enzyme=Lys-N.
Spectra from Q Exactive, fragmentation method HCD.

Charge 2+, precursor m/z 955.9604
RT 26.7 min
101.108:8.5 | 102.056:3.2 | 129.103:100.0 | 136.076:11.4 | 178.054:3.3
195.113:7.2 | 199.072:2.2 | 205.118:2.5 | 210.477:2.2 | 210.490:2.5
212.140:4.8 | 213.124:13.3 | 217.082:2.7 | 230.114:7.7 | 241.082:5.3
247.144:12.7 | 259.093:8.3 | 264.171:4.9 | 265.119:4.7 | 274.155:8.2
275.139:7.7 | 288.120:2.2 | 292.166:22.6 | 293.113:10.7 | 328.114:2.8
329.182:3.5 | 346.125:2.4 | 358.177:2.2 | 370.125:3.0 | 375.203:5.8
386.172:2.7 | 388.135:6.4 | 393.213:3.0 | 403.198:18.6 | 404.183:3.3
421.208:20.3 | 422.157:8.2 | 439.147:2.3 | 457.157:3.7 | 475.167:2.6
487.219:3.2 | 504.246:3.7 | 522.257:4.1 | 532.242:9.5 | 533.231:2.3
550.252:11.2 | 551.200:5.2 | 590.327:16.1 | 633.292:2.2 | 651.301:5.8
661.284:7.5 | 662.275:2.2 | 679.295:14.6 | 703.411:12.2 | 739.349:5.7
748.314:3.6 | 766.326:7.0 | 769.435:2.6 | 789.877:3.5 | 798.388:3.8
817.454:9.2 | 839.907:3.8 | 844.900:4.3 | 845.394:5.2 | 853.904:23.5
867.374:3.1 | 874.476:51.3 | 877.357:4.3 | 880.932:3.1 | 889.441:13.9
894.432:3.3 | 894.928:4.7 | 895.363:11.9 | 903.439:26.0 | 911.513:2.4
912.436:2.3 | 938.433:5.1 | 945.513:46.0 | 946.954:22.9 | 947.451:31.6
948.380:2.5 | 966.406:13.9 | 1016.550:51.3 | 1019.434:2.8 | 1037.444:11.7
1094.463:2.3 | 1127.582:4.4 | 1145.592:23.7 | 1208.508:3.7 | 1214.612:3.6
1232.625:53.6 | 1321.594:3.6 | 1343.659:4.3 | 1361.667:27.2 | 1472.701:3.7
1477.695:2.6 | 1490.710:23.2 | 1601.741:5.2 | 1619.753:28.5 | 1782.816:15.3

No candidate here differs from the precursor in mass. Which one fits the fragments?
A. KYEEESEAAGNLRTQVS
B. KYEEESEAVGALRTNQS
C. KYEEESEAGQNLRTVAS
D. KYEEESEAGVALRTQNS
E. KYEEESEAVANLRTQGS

The answer is A, KYEEESEAAGNLRTQVS. How many b and y ions match? 29 for A, 17 for B, 16 for C, 16 for D and 17 for E.

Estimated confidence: 99%
Assignments:
101.108	a1+
102.056	Imm-E
136.076	Imm-Y
199.072	ES-H2O internal
205.118	y2+
217.082	ES internal
230.114	TQ internal
241.082	EE-H2O internal
259.093	EE internal
264.171	a2+
265.119	YE-CO internal
274.155	b2-H2O+
275.139	b2-NH3+
288.120	SEA internal
292.166	b2+
293.113	YE internal
328.114	EES-H2O internal
329.182	TQV internal
346.125	EES internal
370.125	EEE-H2O internal
388.135	EEE internal
393.213	a3+
403.198	b3-H2O+
404.183	b3-NH3+
421.208	b3+
422.157	YEE internal
475.167	EEES internal
522.257	a4+
532.242	b4-H2O+
550.252	b4+
551.200	YEEE internal
590.327	y5+
651.301	a5+
661.284	b5-H2O+
679.295	b5+
703.411	y6+
739.349	b13++
748.314	b6-H2O+
766.326	b6+
789.877	b14++
817.454	y7+
844.900	b15-H2O++
845.394	b15-NH3++
853.904	b15++
867.374	a7+
874.476	y8+
877.357	b7-H2O+
894.432	b16-H2O++
894.928	b16-NH3++
895.363	b7+
903.439	b16++
945.513	y9+
946.954	precursor-H2O++
947.451	precursor-NH3++
966.406	b8+
1016.550	y10+
1019.434	b9-H2O+
1037.444	b9+
1094.463	b10+
1127.582	y11-H2O+
1145.592	y11+
1208.508	b11+
1214.612	y12-H2O+
1232.625	y12+
1321.594	b12+
1343.659	y13-H2O+
1361.667	y13+
1472.701	y14-H2O+
1477.695	b13+
1490.710	y14+
1601.741	y15-H2O+
1619.753	y15+
1782.816	y16+